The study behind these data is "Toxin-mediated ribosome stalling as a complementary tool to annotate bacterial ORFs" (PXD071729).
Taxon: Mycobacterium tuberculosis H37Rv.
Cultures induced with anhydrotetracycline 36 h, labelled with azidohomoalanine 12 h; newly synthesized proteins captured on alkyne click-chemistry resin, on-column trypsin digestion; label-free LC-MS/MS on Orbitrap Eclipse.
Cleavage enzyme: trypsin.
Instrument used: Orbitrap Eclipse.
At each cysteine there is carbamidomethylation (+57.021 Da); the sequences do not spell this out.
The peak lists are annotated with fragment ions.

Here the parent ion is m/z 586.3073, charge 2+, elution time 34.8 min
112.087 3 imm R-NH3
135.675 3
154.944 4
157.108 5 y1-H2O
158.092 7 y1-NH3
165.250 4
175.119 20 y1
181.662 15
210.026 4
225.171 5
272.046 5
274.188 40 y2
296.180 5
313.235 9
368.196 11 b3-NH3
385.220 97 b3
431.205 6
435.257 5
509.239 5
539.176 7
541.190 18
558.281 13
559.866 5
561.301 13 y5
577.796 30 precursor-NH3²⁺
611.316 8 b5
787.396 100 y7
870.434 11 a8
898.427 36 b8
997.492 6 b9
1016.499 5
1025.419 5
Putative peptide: RIDPETGEVR
Match probability: 90%
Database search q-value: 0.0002
Taxon: Mycobacterium tuberculosis
Measured neutral mass: 1170.600 Da
Stretches of unproven order: R1-D3, P4-E5, T6-E8